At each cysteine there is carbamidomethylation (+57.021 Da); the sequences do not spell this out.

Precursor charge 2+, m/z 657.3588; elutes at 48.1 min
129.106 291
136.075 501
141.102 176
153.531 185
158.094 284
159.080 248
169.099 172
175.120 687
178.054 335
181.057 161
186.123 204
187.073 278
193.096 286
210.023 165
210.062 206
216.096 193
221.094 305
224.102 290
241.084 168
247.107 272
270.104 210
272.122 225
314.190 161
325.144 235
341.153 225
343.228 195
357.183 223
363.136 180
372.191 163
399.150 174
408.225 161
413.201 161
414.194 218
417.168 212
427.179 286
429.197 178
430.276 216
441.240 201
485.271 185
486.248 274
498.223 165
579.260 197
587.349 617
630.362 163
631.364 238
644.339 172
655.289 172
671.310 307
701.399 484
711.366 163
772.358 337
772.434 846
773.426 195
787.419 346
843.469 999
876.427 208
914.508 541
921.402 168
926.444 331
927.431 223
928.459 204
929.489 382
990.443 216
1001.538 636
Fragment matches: 843.469 y9, 772.434 y8, 175.120 y1, 1001.538 y11, 914.508 y10, 701.399 y7, 158.094 y1-NH3, 430.276 y4, 630.362 y6
Interpretation: ALQSAAAAEAAAIR
Est. probability: 0.99
Also possible: n/a
Modified residues: none | Chemical formula: C55H96N18O19 | Mass error: -5.2 ppm | Backbone bonds with an ion: 8 of 13 | Protein match: CBM20 domain-containing protein (CHLRE_12g492750v5, A0A2K3D1W5) | Organism: Chlamydomonas reinhardtii | Order not shown by the fragments: A1-Q3, E9-A10, A11-I13

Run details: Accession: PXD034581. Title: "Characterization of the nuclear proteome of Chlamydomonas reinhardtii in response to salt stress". The sample was taken from Chlamydomonas reinhardtii. The sample: strain: CC-503 cw92 mt+; material: cells; extract: nuclear proteins; medium: TAP medium; time: 24 h. Proteins were cut into peptides with trypsin. Measured on maXis.